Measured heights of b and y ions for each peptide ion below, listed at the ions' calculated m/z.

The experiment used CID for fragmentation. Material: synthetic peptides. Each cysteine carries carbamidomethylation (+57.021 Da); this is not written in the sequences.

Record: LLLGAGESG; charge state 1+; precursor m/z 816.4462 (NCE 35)
349.135 1 y4+
397.281 1 b4+
420.173 7 y5+
468.318 27 b5+
477.194 41 y6+
525.340 16 b6+
590.278 84 y7+
654.382 100 b7+
703.362 3 y8+
741.414 68 b8+

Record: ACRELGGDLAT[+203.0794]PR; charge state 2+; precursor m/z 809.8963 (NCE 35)
272.172 3 y2+
388.176 4 b3+
517.219 4 b4+
522.251 1 b10++
576.299 1 y3+
616.312 4 y10++
630.303 2 b5+
647.336 5 y4+
687.324 6 b6+
694.362 6 y11++
744.346 3 b7+
760.420 85 y5+
774.378 4 y12++
859.373 100 b8+
875.447 2 y6+
932.468 2 y7+
972.457 2 b9+
989.490 5 y8+
1043.494 3 b10+
1102.574 7 y9+
1231.616 7 y10+
1347.621 3 b11+

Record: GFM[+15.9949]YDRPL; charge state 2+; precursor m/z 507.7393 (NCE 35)
205.097 5 b2+
229.155 1 y2+
352.133 19 b3+
385.256 29 y3+
393.666 2 b6++
405.694 100 y6++
479.229 5 y7++
500.283 17 y4+
515.196 2 b4+
630.223 13 b5+
663.346 58 y5+
786.324 1 b6+
810.381 23 y6+

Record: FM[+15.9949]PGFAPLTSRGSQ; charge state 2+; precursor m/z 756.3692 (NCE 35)
295.111 8 b2+
532.280 3 y10++
534.263 2 y5+
596.254 6 b5+
609.317 100 y12++
635.311 2 y6+
667.291 13 b6+
682.835 3 y13++
845.448 28 y8+
916.485 15 y9+
1063.553 3 y10+
1217.627 47 y12+

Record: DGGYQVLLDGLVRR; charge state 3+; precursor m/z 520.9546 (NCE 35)
173.056 5 b2+
175.119 2 y1+
230.077 8 b3+
300.701 34 y5++
358.214 10 y6++
393.140 11 b4+
414.756 24 y7++
430.288 2 y3+
471.298 81 y8++
584.862 100 y10++
600.394 6 y5+
620.267 3 b6+
666.393 56 y11++
694.904 55 y12++
715.421 5 y6+
723.415 5 y13++
828.505 2 y7+

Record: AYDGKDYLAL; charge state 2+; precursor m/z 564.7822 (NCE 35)
203.139 15 y2+
235.108 18 b2+
316.223 3 y3+
350.135 10 b3+
407.156 3 b4+
447.732 1 y8++
463.716 15 b8++
479.286 3 y4+
499.235 100 b9++
529.264 29 y9++
535.251 7 b5+
650.278 3 b6+
722.408 1 y6+
779.430 13 y7+
813.341 16 b7+
894.457 56 y8+
926.425 51 b8+
997.463 51 b9+

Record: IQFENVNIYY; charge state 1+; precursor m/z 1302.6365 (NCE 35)
518.261 2 b4+
572.271 2 y4+
632.304 4 b5+
731.372 19 b6+
785.383 2 y6+
845.415 12 b7+
914.425 2 y7+
958.499 100 b8+
1061.494 5 y8+
1121.563 71 b9+

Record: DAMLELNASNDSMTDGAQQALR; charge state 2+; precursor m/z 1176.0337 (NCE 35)
359.240 8 y3+
431.196 3 b4+
487.299 21 y4+
560.238 12 b5+
615.357 49 y5+
673.323 19 b6+
686.394 11 y6+
743.416 71 y7+
782.855 2 y15++
787.365 12 b7+
839.876 2 y16++
858.443 94 y8+
896.418 7 y17++
945.435 13 b9+
959.490 82 y9+
960.939 36 y18++
1017.481 17 y19++
1059.478 9 b10+
1083.002 12 y20++
1090.531 25 y10+
1118.520 3 y21++
1177.563 2 y11+
1261.536 12 b12+
1292.590 34 y12+
1392.577 21 b13+
1406.633 38 y13+
1493.665 100 y14+
1564.702 50 y15+
1608.652 25 b15+
1665.673 6 b16+
1678.745 42 y16+
1736.710 20 b17+
1791.829 19 y17+
1864.769 14 b18+
1920.872 8 y18+
1992.827 12 b19+

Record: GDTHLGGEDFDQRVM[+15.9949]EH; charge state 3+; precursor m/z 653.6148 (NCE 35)
285.119 1 y2+
408.195 38 y6++
411.162 7 b4+
432.155 2 y3+
524.246 25 b5+
531.223 4 y4+
539.243 30 y8++
581.268 6 b6+
596.756 100 y9++
638.289 6 b7+
661.278 2 y10++
687.324 6 y5+
689.788 8 y11++
714.811 1 b13++
718.299 88 y12++
764.345 1 b14++
767.332 4 b8+
774.841 51 y13++
815.383 4 y6+
837.862 5 b15++
843.370 6 y14++
882.359 10 b9+
893.894 4 y15++
902.384 21 b16++
930.410 1 y7+
1144.454 15 b11+

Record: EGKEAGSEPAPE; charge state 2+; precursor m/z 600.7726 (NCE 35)
245.113 100 y2+
316.150 5 y3+
413.203 33 y4+
444.209 3 b4+
478.720 2 b10++
507.741 2 y10++
515.246 7 b5+
527.246 9 b11++
536.251 2 y11++
542.246 19 y5+
572.267 4 b6+
629.278 2 y6+
659.299 8 b7+
686.299 9 y7+
757.336 6 y8+
788.342 23 b8+
885.395 1 b9+
886.379 3 y9+
956.432 64 b10+
1014.474 1 y10+

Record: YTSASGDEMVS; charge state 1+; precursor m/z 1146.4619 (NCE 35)
682.268 6 b7+
724.282 8 y7+
795.319 3 y8+
811.310 9 b8+
882.351 9 y9+
942.351 27 b9+
1041.419 100 b10+